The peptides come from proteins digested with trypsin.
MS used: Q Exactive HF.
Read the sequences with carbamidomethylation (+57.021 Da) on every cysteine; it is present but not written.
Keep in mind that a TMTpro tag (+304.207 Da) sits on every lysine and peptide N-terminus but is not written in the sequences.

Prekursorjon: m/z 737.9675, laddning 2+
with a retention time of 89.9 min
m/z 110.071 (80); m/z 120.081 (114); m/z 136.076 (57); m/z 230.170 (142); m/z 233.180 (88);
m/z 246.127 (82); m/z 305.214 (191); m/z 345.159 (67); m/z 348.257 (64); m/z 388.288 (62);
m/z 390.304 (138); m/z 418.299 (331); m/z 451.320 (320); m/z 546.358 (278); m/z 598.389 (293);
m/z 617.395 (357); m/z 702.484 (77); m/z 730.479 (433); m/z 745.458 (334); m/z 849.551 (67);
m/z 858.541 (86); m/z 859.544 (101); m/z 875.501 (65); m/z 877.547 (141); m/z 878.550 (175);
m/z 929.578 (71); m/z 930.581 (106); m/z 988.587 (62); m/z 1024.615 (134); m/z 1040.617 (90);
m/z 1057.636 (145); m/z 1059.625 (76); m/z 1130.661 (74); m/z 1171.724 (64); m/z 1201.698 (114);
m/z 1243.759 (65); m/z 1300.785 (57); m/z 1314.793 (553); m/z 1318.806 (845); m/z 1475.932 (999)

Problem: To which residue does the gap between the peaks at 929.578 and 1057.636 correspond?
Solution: A difference of 128.058 is observed; it matches glutamine (Q), residue mass 128.059.

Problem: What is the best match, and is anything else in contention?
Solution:
1) LQALFFK (0.99)

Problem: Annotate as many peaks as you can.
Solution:
  120.08 imm F
  305.21 whole tag
  390.30 a1
  418.30 b1
  451.32 y1
  546.36 b2
  598.39 y2
  617.40 b3
  702.48 a4
  730.48 b4
  745.46 y3
  849.55 a5
  858.54 y4
  859.54 b5-H2O
  877.55 b5
  929.58 y5
  1024.62 b6
  1040.62 y6-NH3
  1057.64 y6

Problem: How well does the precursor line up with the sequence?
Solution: The calculated value is m/z 737.9675, and the resulting error is 0.0 ppm.

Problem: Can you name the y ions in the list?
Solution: y1, y2, y3, y4, y5 and y6.

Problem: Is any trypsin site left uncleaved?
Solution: Missed sites: 0.